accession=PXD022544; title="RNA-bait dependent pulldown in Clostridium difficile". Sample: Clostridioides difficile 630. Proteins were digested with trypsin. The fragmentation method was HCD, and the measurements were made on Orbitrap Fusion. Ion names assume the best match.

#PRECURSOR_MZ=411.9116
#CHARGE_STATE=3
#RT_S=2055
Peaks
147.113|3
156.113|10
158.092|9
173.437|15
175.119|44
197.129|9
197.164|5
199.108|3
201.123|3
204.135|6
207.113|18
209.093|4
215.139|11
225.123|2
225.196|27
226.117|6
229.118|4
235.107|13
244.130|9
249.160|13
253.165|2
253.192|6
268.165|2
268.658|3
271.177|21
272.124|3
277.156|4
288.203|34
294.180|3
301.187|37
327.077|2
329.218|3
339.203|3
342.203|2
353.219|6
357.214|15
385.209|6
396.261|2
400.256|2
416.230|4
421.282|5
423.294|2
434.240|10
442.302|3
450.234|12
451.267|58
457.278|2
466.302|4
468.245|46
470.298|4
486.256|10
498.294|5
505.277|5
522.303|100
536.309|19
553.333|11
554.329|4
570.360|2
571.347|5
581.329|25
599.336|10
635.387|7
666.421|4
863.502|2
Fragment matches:
- 158.092: y1-NH3
- 175.119: y1
- 201.123: internal DL-CO
- 207.113: internal AY-CO
- 215.139: a2
- 225.123: b2-H2O
- 229.118: internal DL
- 235.107: internal AY
- 244.130: internal KD
- 249.160: internal YL-CO
- 271.177: y2-NH3
- 277.156: internal YL
- 288.203: y2
- 342.203: internal DLL
- 353.219: b3-H2O
- 357.214: internal IKD
- 434.240: y3-NH3
- 451.267: y3
- 468.245: b4-H2O
- 470.298: internal IKDL
- 486.256: b4
- 505.277: y4-NH3
- 522.303: y4
- 571.347: a5
- 581.329: b5-H2O
- 599.336: b5
- 635.387: y5
- 863.502: y7
Proposed peptide: EIKDLLAYLR
Confidence: almost certain
PTMs: none | Chemical formula: C57H96N14O16 | Precursor mass error: +0.1 ppm | Explained intensity: 67% | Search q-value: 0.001 | Protein's organism: Clostridioides difficile | Precursor neutral mass: 1232.713 Da | Residues the ladder does not order: E1-K3